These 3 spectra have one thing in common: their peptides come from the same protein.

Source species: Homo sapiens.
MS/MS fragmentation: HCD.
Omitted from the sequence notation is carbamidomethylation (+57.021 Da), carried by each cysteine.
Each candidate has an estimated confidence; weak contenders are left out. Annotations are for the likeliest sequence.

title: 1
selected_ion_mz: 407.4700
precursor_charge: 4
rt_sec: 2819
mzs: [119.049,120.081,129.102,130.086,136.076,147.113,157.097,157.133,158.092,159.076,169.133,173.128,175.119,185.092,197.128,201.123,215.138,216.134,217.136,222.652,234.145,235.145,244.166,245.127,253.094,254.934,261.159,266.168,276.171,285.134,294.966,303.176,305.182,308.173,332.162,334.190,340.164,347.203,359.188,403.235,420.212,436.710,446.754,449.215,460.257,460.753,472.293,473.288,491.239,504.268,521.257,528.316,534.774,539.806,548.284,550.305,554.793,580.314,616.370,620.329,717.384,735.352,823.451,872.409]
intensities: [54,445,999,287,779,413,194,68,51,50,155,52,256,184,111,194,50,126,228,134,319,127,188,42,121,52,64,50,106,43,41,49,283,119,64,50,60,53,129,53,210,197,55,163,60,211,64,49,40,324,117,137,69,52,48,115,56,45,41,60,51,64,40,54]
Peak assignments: 147.113: y1 +K; 234.145: y2 +S; 305.182: y3 +A; 420.212: y4 +D; 521.257: y5 +T; 620.329: y6 +V; 735.352: y7 +D; 872.409: y8 +H; 436.710: y8++; 534.774: y10++ +PV; 185.092: b2 +SP; 332.162: b3 +F; 460.257: b4 +K; 446.754: b8++; 504.268: b9++ +D; 129.102: y1-H2O; 130.086: y1-NH3; 216.134: y2-H2O; 157.097: a2; 334.190: int. PVH; 449.215: int. PVHD; 472.293: int. PFKV; 548.284: int. PVHDV; 120.081: imm(F)
Sequence: SPFKVPVHDVTDASK
P(correct): 0.90
Not ruled out: nothing close

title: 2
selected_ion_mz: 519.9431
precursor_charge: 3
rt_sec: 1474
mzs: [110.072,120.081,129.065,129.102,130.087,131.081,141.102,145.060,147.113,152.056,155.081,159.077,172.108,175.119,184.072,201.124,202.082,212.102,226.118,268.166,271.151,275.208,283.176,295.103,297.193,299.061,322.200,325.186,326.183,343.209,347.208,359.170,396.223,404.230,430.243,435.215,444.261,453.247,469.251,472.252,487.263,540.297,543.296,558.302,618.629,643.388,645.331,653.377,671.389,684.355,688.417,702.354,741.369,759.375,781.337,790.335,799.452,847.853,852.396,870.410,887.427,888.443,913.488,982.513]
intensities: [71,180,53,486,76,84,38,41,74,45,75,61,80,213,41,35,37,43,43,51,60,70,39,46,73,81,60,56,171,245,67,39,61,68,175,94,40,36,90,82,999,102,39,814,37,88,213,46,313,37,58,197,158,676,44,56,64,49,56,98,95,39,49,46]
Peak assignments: 175.119: y1 +R; 343.209: y3 +PA; 172.108: y3++; 430.243: y4 +S; 487.263: y5 +G; 645.331: y7 +SA; 702.354: y8 +G; 759.375: y9 +G; 887.427: y10 +Q; 347.208: b3 +KAF; 404.230: b4 +G; 558.302: b6 +PG; 671.389: b7 +L; 799.452: b8 +Q; 913.488: b10 +GG; 326.183: y3-NH3; 469.251: y5-H2O; 741.369: y9-H2O; 870.410: y10-NH3; 435.215: y10-H2O++; 540.297: b6-H2O; 653.377: b7-H2O; 982.513: b11-H2O; 643.388: a7; 129.065: int. AG; 131.081: int. SA-CO; 145.060: int. GS; 155.081: int. GP; 159.077: int. SA; 184.072: int. GGS-H2O; 202.082: int. GGS; 212.102: int. GPG; 268.166: int. PGL; 325.186: int. GPGL; 359.170: int. FGPG; 396.223: int. PGLQ; 453.247: int. PGLQG; 120.081: imm(F)
Sequence: KAFGPGLQGGSAGSPAR
P(correct): 0.99
Not ruled out: nothing close

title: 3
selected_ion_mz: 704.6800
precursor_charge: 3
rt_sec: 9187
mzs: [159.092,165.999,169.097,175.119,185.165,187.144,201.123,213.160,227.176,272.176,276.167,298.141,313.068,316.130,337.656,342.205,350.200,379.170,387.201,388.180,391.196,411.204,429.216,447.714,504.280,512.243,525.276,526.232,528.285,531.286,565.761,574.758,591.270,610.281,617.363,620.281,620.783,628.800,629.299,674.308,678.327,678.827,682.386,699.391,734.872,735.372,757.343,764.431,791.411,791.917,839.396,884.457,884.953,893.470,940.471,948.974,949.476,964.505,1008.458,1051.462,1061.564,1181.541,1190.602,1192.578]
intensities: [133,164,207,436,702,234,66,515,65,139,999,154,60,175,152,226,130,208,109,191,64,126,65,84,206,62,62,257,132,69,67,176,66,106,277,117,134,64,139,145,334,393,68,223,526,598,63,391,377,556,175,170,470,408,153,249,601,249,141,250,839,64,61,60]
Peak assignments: 175.119: y1 +R; 276.167: y2 +T; 391.196: y3 +D; 504.280: y4 +I; 617.363: y5 +I; 764.431: y6 +F; 893.470: y7 +E; 964.505: y8 +A; 1061.564: y9 +P; 531.286: y9++; 1190.602: y10 +E; 674.308: b6; 337.656: b6++; 388.180: b7++ +T; 1051.462: b9 +FE; 526.232: b9++; 574.758: b10++ +P; 610.281: b11++ +A; 757.343: b7-H2O; 379.170: b7-H2O++; 565.761: b10-H2O++; 298.141: int. EPA; 342.205: int. IID
Sequence: (+43.01)-GLHEGHTFEPAEFIIDTR
P(correct): 0.99
Not ruled out: nothing close

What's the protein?
Filamin-A (FLNA, P21333).